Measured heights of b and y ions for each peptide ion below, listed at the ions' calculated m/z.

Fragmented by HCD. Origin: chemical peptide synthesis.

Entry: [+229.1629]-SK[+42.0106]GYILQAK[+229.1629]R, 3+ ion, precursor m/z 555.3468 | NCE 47
<175.1190, 100> <y_1>
<244.1575, 6> <b_2++>
<272.6682, 4> <b_3++>
<317.2022, 12> <b_1>
<422.7820, 48> <y_5++>
<487.3078, 24> <b_2>
<544.3292, 81> <b_3>
<589.3664, 10> <y_8++>
<603.4139, 5> <y_3>
<674.4191, 4> <y_9++>
<707.3926, 73> <b_4>
<731.4725, 10> <y_4>
<820.4766, 26> <b_5>
<844.5566, 20> <y_5>
<933.5607, 11> <b_6>
<957.6407, 7> <y_6>
<1177.7255, 8> <y_8>

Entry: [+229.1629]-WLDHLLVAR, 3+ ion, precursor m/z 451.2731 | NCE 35
<175.1190, 17> <y_1>
<246.1561, 6> <y_2>
<345.2245, 31> <y_3>
<354.7294, 11> <y_6++>
<391.2133, 72> <b_4++>
<412.2429, 1> <y_7++>
<416.2495, 8> <b_1>
<447.7554, 12> <b_5++>
<458.3085, 100> <y_4>
<468.7849, 1> <y_8++>
<504.2974, 3> <b_6++>
<529.3336, 8> <b_2>
<571.3926, 43> <y_5>
<644.3605, 85> <b_3>
<708.4515, 3> <y_6>
<781.4194, 15> <b_4>
<823.4785, 1> <y_7>

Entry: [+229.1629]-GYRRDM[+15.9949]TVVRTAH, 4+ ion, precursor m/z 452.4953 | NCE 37
<156.0768, 100> <y_1>
<227.1139, 9> <y_2>
<292.1692, 3> <y_5++>
<328.1616, 9> <y_3>
<341.7034, 3> <y_6++>
<375.8606, 2> <b_7+++>
<392.2272, 6> <y_7++>
<453.2421, 22> <y_11+++>
<484.2627, 10> <y_4>
<493.9399, 36> <b_10+++>
<512.7634, 16> <b_6++>
<527.6225, 47> <b_11+++>
<551.3015, 34> <b_12+++>
<563.2872, 38> <b_7++>
<583.3311, 23> <y_5>
<612.8215, 18> <b_8++>
<662.3557, 9> <b_9++>
<682.3995, 9> <y_6>
<783.4471, 7> <y_7>

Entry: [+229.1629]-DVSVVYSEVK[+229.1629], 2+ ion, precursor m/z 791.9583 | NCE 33
<345.1971, 100> <b_1>
<376.2757, 98> <y_1>
<444.2656, 59> <b_2>
<475.3441, 57> <y_2>
<531.2976, 63> <b_3>
<604.3867, 16> <y_3>
<630.3660, 68> <b_4>
<691.4188, 41> <y_4>
<729.4344, 64> <b_5>
<854.4821, 48> <y_5>
<892.4977, 21> <b_6>
<953.5505, 32> <y_6>
<979.5298, 8> <b_7>
<1052.6189, 9> <y_7>
<1108.5724, 15> <b_8>
<1139.6510, 20> <y_8>
<1207.6407, 9> <b_9>
<1238.7194, 9> <y_9>

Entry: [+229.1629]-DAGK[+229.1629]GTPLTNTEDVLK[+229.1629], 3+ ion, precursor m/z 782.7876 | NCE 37
<345.1971, 40> <b_1>
<376.2757, 100> <y_1>
<415.7604, 11> <b_4++>
<416.2343, 10> <b_2>
<444.2712, 17> <b_5++>
<489.3598, 77> <y_2>
<494.7950, 86> <b_6++>
<543.3214, 10> <b_7++>
<588.4282, 74> <y_3>
<599.8635, 67> <b_8++>
<650.3873, 33> <b_9++>
<679.8901, 4> <y_10++>
<703.4551, 50> <y_4>
<707.4088, 43> <b_10++>
<730.4139, 6> <y_11++>
<757.9326, 13> <b_11++>
<758.9246, 3> <y_12++>
<822.4539, 17> <b_12++>
<830.5136, 10> <b_4>
<832.4977, 34> <y_5>
<879.9673, 79> <b_13++>
<887.5351, 11> <b_5>
<929.5015, 16> <b_14++>
<933.5454, 27> <y_6>
<937.5536, 1> <y_13++>
<966.0643, 4> <y_14++>
<986.0436, 6> <b_15++>
<988.5828, 21> <b_6>
<1001.5829, 13> <y_15++>
<1047.5884, 21> <y_7>
<1148.6360, 21> <y_8>
<1198.7196, 6> <b_8>
<1261.7201, 4> <y_9>
<1299.7672, 3> <b_9>
<1358.7728, 20> <y_10>
<1413.8102, 3> <b_10>
<1516.8420, 4> <y_12>
<1758.9274, 3> <b_13>

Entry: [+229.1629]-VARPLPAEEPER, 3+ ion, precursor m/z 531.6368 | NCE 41
<175.1190, 100> <y_1>
<201.1108, 1> <y_3++>
<278.6920, 26> <b_3++>
<304.1616, 2> <y_2>
<327.2184, 6> <b_4++>
<329.2386, 30> <b_1>
<383.7605, 13> <b_5++>
<400.2757, 21> <b_2>
<401.2143, 71> <y_3>
<414.1983, 11> <y_7++>
<432.2869, 4> <b_6++>
<467.8054, 21> <b_7++>
<530.2569, 27> <y_4>
<532.3267, 71> <b_8++>
<556.3768, 4> <b_3>
<596.8480, 55> <b_9++>
<632.8359, 5> <y_11++>
<645.3744, 9> <b_10++>
<653.4296, 1> <b_4>
<659.2995, 14> <y_5>
<709.8957, 13> <b_11++>
<730.3366, 23> <y_6>
<766.5137, 2> <b_5>
<827.3893, 70> <y_7>
<934.6036, 2> <b_7>
<940.4734, 4> <y_8>
<1037.5262, 30> <y_9>
<1063.6461, 4> <b_8>
<1192.6887, 3> <b_9>
<1264.6644, 1> <y_11>

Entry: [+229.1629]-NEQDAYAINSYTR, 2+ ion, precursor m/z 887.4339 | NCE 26
<175.1190, 33> <y_1>
<344.2131, 22> <b_1>
<473.2557, 33> <b_2>
<601.3143, 22> <b_3>
<640.3049, 11> <y_5>
<716.3412, 100> <b_4>
<787.3784, 22> <b_5>
<824.4261, 22> <y_7>
<950.4417, 22> <b_6>
<987.4894, 11> <y_8>
<1021.4788, 22> <b_7>
<1058.5265, 78> <y_9>
<1134.5629, 22> <b_8>
<1301.6121, 22> <y_11>

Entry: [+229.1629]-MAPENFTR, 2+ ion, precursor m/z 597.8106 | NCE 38
<175.1190, 67> <y_1>
<276.1666, 12> <y_2>
<361.2107, 67> <b_1>
<423.2350, 9> <y_3>
<432.2478, 100> <b_2>
<537.2780, 39> <y_4>
<658.3431, 42> <b_4>
<763.3734, 36> <y_6>
<772.3861, 55> <b_5>
<834.4105, 30> <y_7>
<919.4545, 12> <b_6>

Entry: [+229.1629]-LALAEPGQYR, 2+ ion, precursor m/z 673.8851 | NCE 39
<175.1190, 47> <y_1>
<338.1823, 10> <y_2>
<343.2543, 71> <b_1>
<414.2914, 69> <b_2>
<466.2408, 3> <y_3>
<523.2623, 2> <y_4>
<527.3754, 46> <b_3>
<598.4125, 45> <b_4>
<620.3151, 100> <y_5>
<727.4551, 52> <b_5>
<749.3577, 5> <y_6>
<820.3948, 11> <y_7>
<824.5079, 1> <b_6>
<881.5294, 4> <b_7>
<933.4789, 8> <y_8>
<1004.5160, 19> <y_9>
<1009.5880, 3> <b_8>
<1172.6512, 3> <b_9>

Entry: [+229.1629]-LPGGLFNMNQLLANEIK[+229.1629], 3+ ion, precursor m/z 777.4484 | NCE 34
<343.2543, 54> <b_1>
<376.2757, 100> <y_1>
<489.3598, 65> <y_2>
<497.3285, 5> <b_3>
<554.3500, 13> <b_4>
<618.4024, 30> <y_3>
<667.4340, 79> <b_5>
<732.4453, 63> <y_4>
<803.4824, 90> <y_5>
<814.5024, 44> <b_6>
<916.5665, 56> <y_6>
<928.5453, 54> <b_7>
<1029.6505, 14> <y_7>
<1059.5858, 22> <b_8>
<1173.6288, 13> <b_9>
<1271.7521, 3> <y_9>
<1301.6874, 13> <b_10>
<1414.7714, 3> <b_11>

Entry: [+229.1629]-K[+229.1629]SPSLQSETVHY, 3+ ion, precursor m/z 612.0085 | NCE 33
<182.0812, 11> <y_1>
<294.2177, 3> <b_1++>
<319.1401, 60> <y_2>
<337.7337, 3> <b_2++>
<418.2085, 3> <y_3>
<429.7761, 5> <b_4++>
<486.3181, 10> <b_5++>
<519.2562, 1> <y_4>
<550.3474, 24> <b_6++>
<587.4281, 3> <b_1>
<593.8635, 12> <b_7++>
<658.3847, 52> <b_8++>
<708.9086, 100> <b_9++>
<758.4427, 41> <b_10++>
<971.6290, 2> <b_5>
<1160.5582, 1> <y_10>
<1247.5902, 1> <y_11>

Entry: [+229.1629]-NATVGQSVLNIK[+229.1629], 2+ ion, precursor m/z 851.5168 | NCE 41
<344.2131, 75> <b_1>
<376.2757, 100> <y_1>
<415.2502, 59> <b_2>
<489.3598, 32> <y_2>
<516.2979, 87> <b_3>
<603.4027, 38> <y_3>
<615.3663, 38> <b_4>
<672.3878, 25> <b_5>
<716.4868, 24> <y_4>
<800.4464, 36> <b_6>
<815.5552, 4> <y_5>
<887.4784, 42> <b_7>
<902.5872, 10> <y_6>
<986.5468, 18> <b_8>
<1087.6672, 11> <y_8>
<1099.6309, 8> <b_9>
<1186.7357, 4> <y_9>
<1213.6738, 6> <b_10>

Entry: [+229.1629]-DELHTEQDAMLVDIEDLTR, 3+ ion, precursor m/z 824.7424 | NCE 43
<175.1190, 26> <y_1>
<276.1666, 5> <y_2>
<345.1971, 20> <b_1>
<362.6950, 40> <b_4++>
<389.2507, 40> <y_3>
<413.2188, 28> <b_5++>
<474.2397, 78> <b_2>
<477.7401, 22> <b_6++>
<504.2776, 14> <y_4>
<541.7694, 15> <b_7++>
<587.3238, 100> <b_3>
<599.2829, 66> <b_8++>
<633.3203, 7> <y_5>
<634.8015, 21> <b_9++>
<724.3827, 28> <b_4>
<746.4043, 39> <y_6>
<825.4304, 4> <b_5>
<861.4312, 19> <y_7>
<954.4730, 4> <b_6>
<960.4996, 17> <y_8>
<1073.5837, 12> <y_9>
<1204.6241, 8> <y_10>
<1275.6613, 8> <y_11>
<1390.6882, 4> <y_12>

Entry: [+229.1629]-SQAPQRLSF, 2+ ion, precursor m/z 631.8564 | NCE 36
<166.0863, 10> <y_1>
<253.1183, 15> <y_2>
<317.2022, 15> <b_1>
<366.2024, 5> <y_3>
<445.2608, 35> <b_2>
<449.2588, 40> <b_6++>
<505.8009, 10> <b_7++>
<516.2979, 100> <b_3>
<522.3035, 5> <y_4>
<549.3169, 20> <b_8++>
<741.4092, 20> <b_5>
<747.4148, 30> <y_6>
<818.4519, 20> <y_7>
<946.5105, 15> <y_8>